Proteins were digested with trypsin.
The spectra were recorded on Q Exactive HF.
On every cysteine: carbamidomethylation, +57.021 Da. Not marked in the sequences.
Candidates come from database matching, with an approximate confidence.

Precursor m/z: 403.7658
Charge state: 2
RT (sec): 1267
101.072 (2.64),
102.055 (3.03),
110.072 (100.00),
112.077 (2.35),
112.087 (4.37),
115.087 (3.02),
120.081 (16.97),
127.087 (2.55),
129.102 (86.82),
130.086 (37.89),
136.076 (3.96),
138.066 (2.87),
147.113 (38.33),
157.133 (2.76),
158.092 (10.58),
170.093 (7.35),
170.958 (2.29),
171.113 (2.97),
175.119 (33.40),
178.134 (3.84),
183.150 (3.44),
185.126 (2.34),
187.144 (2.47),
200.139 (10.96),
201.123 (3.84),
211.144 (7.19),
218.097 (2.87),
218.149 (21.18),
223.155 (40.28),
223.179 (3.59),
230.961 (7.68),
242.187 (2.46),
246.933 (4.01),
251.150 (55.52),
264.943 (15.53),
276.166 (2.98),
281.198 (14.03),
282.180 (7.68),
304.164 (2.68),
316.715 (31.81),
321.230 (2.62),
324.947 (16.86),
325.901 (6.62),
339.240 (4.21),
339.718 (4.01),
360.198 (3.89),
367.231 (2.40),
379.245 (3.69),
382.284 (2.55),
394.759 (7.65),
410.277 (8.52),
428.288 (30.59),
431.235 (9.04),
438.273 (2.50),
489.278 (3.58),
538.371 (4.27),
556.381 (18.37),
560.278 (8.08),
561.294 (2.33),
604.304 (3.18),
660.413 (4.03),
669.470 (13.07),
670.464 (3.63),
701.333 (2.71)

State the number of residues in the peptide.
7 residues.

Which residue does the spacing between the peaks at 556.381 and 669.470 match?
A residue mass of 113.084, that of leucine or isoleucine (L/I), matches the observed gap of 113.089.

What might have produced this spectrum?
1. HLKPLAK, 0.98

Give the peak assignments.
y1 147.113, y2 218.149, y4 428.288, y5 556.381, y6 669.470, b2 251.150, b3 379.245, b6 660.413, y1-H2O 129.102, y1-NH3 130.086, y2-H2O 200.139, y2-NH3 201.123, y4-H2O 410.277, a2 223.155, parent-H2O++ 394.759, int(PL-CO) 183.150, int(PL) 211.144, int(LK) 242.187, int(PLA) 282.180, int(LKP) 339.240, imm H 110.072